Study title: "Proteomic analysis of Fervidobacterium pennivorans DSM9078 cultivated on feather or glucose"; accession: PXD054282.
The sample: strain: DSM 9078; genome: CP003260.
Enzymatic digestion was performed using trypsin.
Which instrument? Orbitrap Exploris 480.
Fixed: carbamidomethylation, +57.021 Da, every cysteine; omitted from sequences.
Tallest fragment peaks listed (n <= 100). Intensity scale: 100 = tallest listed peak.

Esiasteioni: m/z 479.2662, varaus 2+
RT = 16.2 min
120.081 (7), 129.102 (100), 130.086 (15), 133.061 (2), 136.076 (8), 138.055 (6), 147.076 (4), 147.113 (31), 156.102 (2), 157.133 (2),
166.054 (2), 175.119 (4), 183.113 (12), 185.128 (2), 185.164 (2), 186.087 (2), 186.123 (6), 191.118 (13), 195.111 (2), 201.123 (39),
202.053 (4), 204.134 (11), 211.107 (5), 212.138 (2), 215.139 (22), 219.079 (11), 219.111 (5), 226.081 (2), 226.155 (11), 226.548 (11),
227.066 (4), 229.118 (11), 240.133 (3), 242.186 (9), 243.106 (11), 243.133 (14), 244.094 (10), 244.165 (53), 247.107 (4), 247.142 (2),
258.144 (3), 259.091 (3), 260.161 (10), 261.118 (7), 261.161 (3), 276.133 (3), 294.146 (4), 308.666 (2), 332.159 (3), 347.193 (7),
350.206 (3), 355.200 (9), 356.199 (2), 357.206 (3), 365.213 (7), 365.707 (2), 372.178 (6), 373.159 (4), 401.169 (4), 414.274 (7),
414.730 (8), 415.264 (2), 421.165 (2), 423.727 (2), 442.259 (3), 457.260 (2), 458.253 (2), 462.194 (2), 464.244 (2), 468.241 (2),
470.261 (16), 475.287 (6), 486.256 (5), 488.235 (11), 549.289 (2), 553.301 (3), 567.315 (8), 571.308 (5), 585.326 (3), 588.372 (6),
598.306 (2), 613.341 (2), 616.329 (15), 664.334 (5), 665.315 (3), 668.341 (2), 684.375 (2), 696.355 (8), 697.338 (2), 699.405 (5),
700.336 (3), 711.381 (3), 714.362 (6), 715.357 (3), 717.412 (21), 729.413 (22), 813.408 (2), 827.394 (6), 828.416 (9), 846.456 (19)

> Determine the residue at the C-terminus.
K, that is, lysine.

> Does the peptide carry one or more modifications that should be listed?
No modification to report.

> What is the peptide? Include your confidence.
EVLKDEPK (99%)

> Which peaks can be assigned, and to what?
129.102 is y1-H2O+ | 130.086 is y1-NH3+ | 147.113 is y1+ | 201.123 is a2+ | 211.107 is b2-H2O+ | 226.155 is y2-H2O+ | 229.118 is b2+ | 244.165 is y2+ | 308.666 is y5++ | 355.200 is y3-H2O+ | 365.213 is y6++ | 470.261 is p-H2O++ | 486.256 is LKDE internal | 488.235 is y4+ | 567.315 is b5-H2O+ | 585.326 is b5+ | 616.329 is y5+ | 696.355 is b6-H2O+ | 697.338 is b6-NH3+ | 714.362 is b6+ | 729.413 is y6+